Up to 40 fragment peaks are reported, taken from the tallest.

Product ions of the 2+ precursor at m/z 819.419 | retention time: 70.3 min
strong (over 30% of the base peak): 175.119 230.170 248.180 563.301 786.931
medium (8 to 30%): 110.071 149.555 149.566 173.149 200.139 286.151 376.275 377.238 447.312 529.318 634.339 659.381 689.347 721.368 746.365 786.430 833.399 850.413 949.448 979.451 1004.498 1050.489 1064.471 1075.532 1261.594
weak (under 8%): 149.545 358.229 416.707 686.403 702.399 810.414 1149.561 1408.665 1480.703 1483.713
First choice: (+229.16)-FADASEEAVSVQR
Est. probability: 0.99
Modifications: a TMT 6/10/11-plex tag on the N-terminus; Stretches of unproven order: A2-D3, S10-Q12
Ion assignments: [(175.12, "y1"), (230.17, "intact tag"), (286.15, "y2-NH3"), (377.24, "b1"), (563.30, "b3"), (634.34, "b4"), (659.38, "y6"), (721.37, "b5"), (810.41, "precursor-H2O²⁺"), (850.41, "b6"), (979.45, "b7"), (1004.50, "y9"), (1050.49, "b8"), (1075.53, "y10"), (1149.56, "b9"), (1261.59, "y12")]

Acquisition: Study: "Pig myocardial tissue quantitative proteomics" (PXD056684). Sample from Sus scrofa domesticus. Sample details: strain: Large White; material: myocardial tissue. Proteolysis was carried out with trypsin. Note that the data were acquired on Orbitrap Fusion with HCD fragmentation.